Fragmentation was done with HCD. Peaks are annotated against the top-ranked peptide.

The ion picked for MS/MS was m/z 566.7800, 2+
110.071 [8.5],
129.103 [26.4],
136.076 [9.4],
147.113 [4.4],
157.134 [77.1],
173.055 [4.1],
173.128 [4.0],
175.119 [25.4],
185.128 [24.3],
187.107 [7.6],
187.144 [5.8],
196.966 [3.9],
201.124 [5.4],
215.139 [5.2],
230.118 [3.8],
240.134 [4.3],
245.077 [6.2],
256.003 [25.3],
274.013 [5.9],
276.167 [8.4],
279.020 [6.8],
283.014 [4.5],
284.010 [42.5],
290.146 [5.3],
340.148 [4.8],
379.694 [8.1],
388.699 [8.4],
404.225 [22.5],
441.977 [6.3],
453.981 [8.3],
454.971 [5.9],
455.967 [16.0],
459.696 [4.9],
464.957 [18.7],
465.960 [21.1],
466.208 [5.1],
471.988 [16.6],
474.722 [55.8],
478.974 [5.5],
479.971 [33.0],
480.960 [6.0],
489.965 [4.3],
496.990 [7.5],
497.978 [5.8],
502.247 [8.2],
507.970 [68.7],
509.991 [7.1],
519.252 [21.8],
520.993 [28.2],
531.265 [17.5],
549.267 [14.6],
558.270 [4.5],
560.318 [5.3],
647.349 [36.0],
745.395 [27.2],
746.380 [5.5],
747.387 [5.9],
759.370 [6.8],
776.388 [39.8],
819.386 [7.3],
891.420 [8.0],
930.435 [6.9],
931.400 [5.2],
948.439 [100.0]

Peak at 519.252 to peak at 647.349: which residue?
With a residue mass of 128.095, lysine (K) matches the gap of 128.097.

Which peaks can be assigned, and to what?
157.134 -> a2+, 173.055 -> internal GD, 175.119 -> y1+, 185.128 -> b2+, 245.077 -> internal DE, 276.167 -> y2+, 379.694 -> y6-H2O++, 388.699 -> y6++, 404.225 -> y3+, 466.208 -> y8-NH3++, 474.722 -> y8++, 519.252 -> y4+, 531.265 -> y9++, 558.270 -> parent-NH3++, 647.349 -> y5+, 759.370 -> y6-NH3+, 776.388 -> y6+, 891.420 -> y7+, 930.435 -> y8-H2O+, 948.439 -> y8+

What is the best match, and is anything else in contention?
1) AIGDEKDQTR (probable)

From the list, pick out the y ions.
y1, y2, y3, y4, y5, y6, y7, y8 and y9.

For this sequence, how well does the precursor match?
From the calculated m/z, 566.7833, an error of -5.8 ppm follows.